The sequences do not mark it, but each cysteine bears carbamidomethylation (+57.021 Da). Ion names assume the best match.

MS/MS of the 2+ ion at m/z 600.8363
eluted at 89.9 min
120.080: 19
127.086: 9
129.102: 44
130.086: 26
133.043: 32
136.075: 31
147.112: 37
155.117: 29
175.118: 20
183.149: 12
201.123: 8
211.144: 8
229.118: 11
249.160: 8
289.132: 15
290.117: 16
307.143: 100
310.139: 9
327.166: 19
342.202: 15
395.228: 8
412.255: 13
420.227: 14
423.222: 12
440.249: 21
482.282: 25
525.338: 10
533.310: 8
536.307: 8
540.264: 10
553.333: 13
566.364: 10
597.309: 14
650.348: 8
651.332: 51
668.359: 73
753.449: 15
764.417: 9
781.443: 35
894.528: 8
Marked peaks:
  129.102 y1-H2O
  130.086 y1-NH3
  133.043 imm. C(cam)
  147.112 y1
  155.117 b1
  201.123 int(DI-CO)
  229.118 int(DI)
  289.132 y2-H2O
  290.117 y2-NH3
  307.143 y2
  310.139 b3-NH3
  327.166 b3
  342.202 int(DII)
  412.255 a4
  420.227 y3
  423.222 b4-NH3
  440.249 b4
  525.338 a5
  533.310 y4
  536.307 b5-NH3
  553.333 b5
  650.348 b6-H2O
  651.332 b6-NH3
  668.359 b6
  753.449 a7
  764.417 b7-NH3
  781.443 b7
  894.528 b8
Possible identities:
* [+26.0157]-KGDIIDIICK (highly likely, 85%)
Modified residues: an acetaldehyde adduct on the N-terminus; Error: -0.3 ppm; Bond coverage: 8 of 9; Order not fixed by the main ion series: G2-D3

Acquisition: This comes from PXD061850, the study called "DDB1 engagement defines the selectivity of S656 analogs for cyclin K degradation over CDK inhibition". The sample was sourced from Homo sapiens. Conditions of this sample: strain: OCI-AML5; material: cells. The peptides come from proteins digested with trypsin. Run on Q Exactive HF, fragmented with HCD.